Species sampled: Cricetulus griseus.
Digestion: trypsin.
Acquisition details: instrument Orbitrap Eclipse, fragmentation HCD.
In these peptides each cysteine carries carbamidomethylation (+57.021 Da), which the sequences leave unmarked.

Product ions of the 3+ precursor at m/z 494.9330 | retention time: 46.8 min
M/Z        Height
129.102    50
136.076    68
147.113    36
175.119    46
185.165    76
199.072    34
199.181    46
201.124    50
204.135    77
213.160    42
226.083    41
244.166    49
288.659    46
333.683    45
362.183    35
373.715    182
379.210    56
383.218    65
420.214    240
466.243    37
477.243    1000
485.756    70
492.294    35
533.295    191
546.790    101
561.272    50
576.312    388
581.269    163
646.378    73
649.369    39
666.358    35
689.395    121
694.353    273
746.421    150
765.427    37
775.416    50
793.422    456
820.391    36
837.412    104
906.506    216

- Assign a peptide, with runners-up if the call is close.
  #1 QHIISEELISEGK: very high, 99%

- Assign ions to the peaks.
  y4 420.214, y5 533.295, b7 837.412, y2 204.135, y6 646.378, b3 379.210, y7 775.416, y1-H2O 129.102, b7-NH3 820.391, y1 147.113, b4 492.294, b3-NH3 362.183